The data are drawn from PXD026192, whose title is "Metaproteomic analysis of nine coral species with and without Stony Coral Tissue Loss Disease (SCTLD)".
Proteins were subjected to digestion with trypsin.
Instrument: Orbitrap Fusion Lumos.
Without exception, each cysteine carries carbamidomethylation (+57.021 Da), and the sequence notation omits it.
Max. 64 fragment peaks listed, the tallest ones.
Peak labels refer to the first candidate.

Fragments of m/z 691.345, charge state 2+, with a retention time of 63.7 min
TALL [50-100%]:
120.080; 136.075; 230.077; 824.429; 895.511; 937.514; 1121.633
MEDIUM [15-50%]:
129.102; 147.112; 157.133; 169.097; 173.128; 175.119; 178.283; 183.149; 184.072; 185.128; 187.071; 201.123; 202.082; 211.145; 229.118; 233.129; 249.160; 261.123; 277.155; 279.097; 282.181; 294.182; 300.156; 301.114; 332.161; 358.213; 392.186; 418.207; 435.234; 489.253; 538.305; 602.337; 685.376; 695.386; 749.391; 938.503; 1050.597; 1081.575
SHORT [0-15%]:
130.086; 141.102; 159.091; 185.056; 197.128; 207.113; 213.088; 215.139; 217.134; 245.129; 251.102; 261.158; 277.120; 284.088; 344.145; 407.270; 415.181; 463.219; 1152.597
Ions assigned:
* 147.112 = y1 +K
* 294.182 = y2 +F
* 407.270 = y3 +L
* 538.305 = y4 +M
* 685.376 = y5 +F
* 895.511 = y7 +PL
* 1081.575 = y9 +GE
* 230.077 = b2 +ND
* 301.114 = b3 +A
* 129.102 = y1-18
* 130.086 = y1-17
* 277.155 = y2-17
* 284.088 = b3-17
* 202.082 = a2
* 358.213 = internal-PLF
* 489.253 = internal-PLFM
* 602.337 = internal-PLFML
* 120.080 = immonium F
Peptide: NDAGEPLFMLFK (confident)
Modified residues: none
Elemental formula: C64H96N14O18S
Calculated monoisotopic mass: 1380.6748 Da
Share of listed intensity explained: 32%
Bonds covered: 8 of 11
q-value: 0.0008
Measured neutral mass: 1380.675 Da
Order not fixed by the main ion series: N1-D2, G4-E5, P6-L7